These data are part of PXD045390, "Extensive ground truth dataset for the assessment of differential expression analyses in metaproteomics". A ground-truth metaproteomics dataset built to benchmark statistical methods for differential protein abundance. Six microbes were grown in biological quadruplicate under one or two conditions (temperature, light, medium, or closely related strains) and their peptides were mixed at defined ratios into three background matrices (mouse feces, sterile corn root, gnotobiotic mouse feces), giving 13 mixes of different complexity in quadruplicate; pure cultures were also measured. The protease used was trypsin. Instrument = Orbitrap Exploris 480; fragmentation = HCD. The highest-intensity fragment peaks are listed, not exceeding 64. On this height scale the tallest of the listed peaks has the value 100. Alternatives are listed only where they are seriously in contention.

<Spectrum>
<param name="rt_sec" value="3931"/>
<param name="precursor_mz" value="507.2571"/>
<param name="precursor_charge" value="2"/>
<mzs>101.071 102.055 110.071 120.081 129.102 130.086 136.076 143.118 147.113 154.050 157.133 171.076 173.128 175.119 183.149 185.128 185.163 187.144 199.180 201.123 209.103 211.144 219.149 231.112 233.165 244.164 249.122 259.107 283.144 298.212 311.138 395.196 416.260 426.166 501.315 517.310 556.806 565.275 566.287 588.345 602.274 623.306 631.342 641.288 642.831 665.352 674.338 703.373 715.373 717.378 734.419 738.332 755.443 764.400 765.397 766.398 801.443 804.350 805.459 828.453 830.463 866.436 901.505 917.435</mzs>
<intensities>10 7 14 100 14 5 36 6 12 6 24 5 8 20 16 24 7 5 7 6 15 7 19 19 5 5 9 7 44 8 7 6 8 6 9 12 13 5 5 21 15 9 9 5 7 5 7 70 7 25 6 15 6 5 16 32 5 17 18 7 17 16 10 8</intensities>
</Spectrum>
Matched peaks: 175.119 (y1), 416.260 (y4), 517.310 (y5), 588.345 (y6), 703.373 (y7), 866.436 (y8), 311.138 (b2), 426.166 (b3), 283.144 (a2), 120.081 (imm. F), 136.076 (imm. Y)
Peptide call: FYDATGALR
Match confidence: 99%
Modified residues: none
Chemical formula: C46H68N12O14
Calculated monoisotopic mass: 1012.4978 Da
Precursor mass error: +1.8 ppm
Bond coverage: 6 of 8
Order not fixed by the main ion series: G6-L8